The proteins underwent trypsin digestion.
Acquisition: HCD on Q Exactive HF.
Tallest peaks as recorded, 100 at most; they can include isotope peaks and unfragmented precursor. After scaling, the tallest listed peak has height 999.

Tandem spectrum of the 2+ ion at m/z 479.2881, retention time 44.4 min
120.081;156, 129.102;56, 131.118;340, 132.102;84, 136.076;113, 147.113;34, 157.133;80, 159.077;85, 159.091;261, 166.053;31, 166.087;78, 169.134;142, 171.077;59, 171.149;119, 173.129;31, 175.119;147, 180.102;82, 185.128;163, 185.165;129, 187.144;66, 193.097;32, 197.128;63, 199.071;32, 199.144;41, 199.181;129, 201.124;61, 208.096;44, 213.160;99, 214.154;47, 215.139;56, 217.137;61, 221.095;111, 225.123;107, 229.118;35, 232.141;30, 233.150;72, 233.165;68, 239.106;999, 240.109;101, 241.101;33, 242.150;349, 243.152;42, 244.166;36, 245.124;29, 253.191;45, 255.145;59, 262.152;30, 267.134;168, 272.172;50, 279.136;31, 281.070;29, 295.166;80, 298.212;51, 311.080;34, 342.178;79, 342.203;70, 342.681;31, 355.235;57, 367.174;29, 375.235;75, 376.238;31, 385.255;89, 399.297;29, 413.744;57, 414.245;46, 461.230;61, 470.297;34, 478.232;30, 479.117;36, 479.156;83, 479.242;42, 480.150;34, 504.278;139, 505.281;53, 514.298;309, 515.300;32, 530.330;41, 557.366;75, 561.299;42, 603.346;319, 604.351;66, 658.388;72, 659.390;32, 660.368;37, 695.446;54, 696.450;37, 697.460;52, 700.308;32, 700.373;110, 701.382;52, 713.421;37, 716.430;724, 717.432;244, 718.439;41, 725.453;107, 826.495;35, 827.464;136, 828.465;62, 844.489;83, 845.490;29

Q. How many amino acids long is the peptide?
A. Residue count: 8.

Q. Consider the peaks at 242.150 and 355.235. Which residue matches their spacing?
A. Gap: 113.085 | Match: leucine or isoleucine (L/I) | Residue mass: 113.084

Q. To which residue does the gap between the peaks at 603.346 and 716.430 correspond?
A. Observed 113.084, residue mass 113.084, matched to leucine or isoleucine (L/I).

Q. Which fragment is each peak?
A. 175.119 -> y1 +R | 262.152 -> y2 +S | 375.235 -> y3 +I | 504.278 -> y4 +E | 603.346 -> y5 +V | 716.430 -> y6 +L | 844.489 -> y7 +Q | 242.150 -> b2 +LQ | 355.235 -> b3 +L | 245.124 -> y2-NH3 | 827.464 -> y7-NH3 | 413.744 -> y7-H2O^2 | 225.123 -> b2-NH3 | 214.154 -> a2 | 342.203 -> LVE internal | 243.152 -> b2 13C | 376.238 -> y3 13C | 414.245 -> y7-H2O^2 13C | 505.281 -> y4 13C | 604.351 -> y5 13C | 717.432 -> y6 13C | 718.439 -> y6 13C2 | 828.465 -> y7-NH3 13C | 845.490 -> y7 13C

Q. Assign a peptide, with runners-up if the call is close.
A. LQLVEISR 99%

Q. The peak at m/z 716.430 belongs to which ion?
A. You are looking at y6 at m/z 716.430, which corresponds to the last 6 residues (LVEISR), charge 1+.

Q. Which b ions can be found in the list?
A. b2 and b3.